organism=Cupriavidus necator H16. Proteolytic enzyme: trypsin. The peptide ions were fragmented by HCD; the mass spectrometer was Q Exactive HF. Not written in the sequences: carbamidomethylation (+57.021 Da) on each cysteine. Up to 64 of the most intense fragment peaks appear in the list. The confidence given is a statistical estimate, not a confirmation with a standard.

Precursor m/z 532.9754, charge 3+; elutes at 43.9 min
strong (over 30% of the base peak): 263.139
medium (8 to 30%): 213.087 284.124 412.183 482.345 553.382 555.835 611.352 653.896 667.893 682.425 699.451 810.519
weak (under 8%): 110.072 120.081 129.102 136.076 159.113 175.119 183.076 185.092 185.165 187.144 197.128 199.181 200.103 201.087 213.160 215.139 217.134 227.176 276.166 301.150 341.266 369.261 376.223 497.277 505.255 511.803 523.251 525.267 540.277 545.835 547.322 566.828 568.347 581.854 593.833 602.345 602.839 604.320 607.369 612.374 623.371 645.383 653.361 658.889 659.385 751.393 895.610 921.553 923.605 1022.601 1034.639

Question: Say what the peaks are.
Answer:
m/z 263.139: y2
m/z 376.223: y3
m/z 369.261: b3
m/z 482.345: b4
m/z 553.382: b5
m/z 682.425: b6
m/z 810.519: b7
m/z 1022.601: b9
m/z 511.803: b9++
m/z 547.322: b10++
m/z 611.352: b11++
m/z 667.893: b12++
m/z 120.081: b2-NH3++
m/z 602.345: b11-H2O++
m/z 602.839: b11-NH3++
m/z 658.889: b12-H2O++
m/z 659.385: b12-NH3++
m/z 341.266: a3
m/z 183.076: int. AE-H2O
m/z 185.092: int. PD-CO
m/z 185.165: int. VI-CO
m/z 199.181: int. IL-CO
m/z 200.103: int. AQ
m/z 201.087: int. AE
m/z 213.087: int. PD
m/z 213.160: int. VI
m/z 227.176: int. IL
m/z 284.124: int. PDA
m/z 412.183: int. PDAQ
m/z 525.267: int. PDAQL

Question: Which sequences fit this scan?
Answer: RVILAEKPDAQLPF - 99%

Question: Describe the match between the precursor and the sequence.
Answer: That is an error of +0.5 ppm, since the calculated m/z is 532.9751.